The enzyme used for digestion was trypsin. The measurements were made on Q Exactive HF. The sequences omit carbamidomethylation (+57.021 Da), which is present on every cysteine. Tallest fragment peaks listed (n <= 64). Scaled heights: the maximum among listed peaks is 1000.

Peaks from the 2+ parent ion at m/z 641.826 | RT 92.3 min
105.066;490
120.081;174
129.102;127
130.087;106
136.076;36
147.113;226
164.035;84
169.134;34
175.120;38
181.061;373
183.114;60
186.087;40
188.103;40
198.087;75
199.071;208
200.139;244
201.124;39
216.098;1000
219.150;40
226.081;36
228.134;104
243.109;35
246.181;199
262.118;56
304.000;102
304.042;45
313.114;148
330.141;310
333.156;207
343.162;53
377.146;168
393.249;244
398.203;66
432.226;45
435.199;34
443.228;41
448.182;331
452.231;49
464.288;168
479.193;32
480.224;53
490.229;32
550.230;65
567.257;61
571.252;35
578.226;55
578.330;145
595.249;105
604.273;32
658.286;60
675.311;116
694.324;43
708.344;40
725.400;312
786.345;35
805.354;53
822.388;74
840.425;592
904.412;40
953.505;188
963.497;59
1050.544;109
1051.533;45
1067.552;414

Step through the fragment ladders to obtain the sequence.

The 2+ precursor at m/z 641.826 corresponds to a neutral mass of 1281.637 Da.

Starting from water plus a proton (19.018), the y series reads from the C-terminus:
y1 147.113: +128.095 = K
y2 246.181: +99.068 = V
y3 393.249: +147.068 = F
y4 464.288: +71.039 = A
y5 578.330: +114.042 = N
y6 725.400: +147.070 = F
y7 840.425: +115.025 = D
y8 953.505: +113.080 = L/I
y9 1067.552: +114.047 = N
MH+ exceeds the last y ion by 215.09, corresponding to a gap that could be N + T, or Q + S

b ladder, read from the N-terminal end, beginning with a proton (1.007):
b2 216.098: +215.091 = a gap that could be N + T, or Q + S
b3 330.141: +114.043 = N
b4 443.228: +113.087 = L/I

Combined: [215.091 Da]NLDFNAFVK. These steps give only the mass of each gap. Leu and Ile weigh the same, so both are written L.

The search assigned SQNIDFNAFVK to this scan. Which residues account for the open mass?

The gap of 215.091 is SQ, calculated 215.091.
The peptide's calculated mass is 1281.635 Da.

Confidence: very strong, 99%
Peak labels: y1 = 147.113; y2 = 246.181; y3 = 393.249; y4 = 464.288; y5 = 578.330; y6 = 725.400; y7 = 840.425; y8 = 953.505; y9 = 1067.552; b2 = 216.098; b3 = 330.141; b4 = 443.228; y1-18 = 129.102; y1-17 = 130.087; b2-18 = 198.087; b2-17 = 199.071; b3-17 = 313.114; a2 = 188.103; internal NA = 186.087; internal NI-28 = 200.139; internal NI = 228.134; internal QN = 243.109; internal FN = 262.118; internal FNA = 333.156; internal NID = 343.162; internal DFN = 377.146; internal NAFV = 432.226; internal DFNA = 448.182; internal FNAF = 480.224; internal NIDF = 490.229; imm F = 120.081